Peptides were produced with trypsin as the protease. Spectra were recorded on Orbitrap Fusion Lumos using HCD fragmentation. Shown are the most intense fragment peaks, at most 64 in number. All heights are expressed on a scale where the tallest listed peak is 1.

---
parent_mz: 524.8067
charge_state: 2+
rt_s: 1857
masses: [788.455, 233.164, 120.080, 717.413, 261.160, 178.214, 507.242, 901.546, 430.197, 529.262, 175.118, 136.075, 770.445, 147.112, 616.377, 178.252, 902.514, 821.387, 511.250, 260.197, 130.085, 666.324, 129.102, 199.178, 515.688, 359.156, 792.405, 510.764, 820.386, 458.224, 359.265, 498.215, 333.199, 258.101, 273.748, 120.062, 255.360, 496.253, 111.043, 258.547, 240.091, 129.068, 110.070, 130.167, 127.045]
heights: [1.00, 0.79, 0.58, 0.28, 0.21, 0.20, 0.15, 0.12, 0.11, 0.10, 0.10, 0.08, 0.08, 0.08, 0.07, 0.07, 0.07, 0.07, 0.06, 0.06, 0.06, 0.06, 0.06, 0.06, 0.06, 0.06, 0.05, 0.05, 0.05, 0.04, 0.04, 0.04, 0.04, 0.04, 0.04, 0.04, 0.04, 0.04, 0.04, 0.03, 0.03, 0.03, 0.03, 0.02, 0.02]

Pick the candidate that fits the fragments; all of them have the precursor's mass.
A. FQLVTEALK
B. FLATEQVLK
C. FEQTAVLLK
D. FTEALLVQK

Candidate B. Number of matched b and y ions: 4 for A, 9 for B, 4 for C and 3 for D.

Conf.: 0.99
Interpreted peaks: 788.455 y7, 233.164 a2, 120.080 imm F, 717.413 y6, 261.160 b2, 901.546 y8, 770.445 y7-18, 147.112 y1, 616.377 y5, 902.514 b8, 260.197 y2, 130.085 y1-17, 129.102 y1-18, 359.156 int(TEQ), 458.224 int(TEQV), 359.265 y3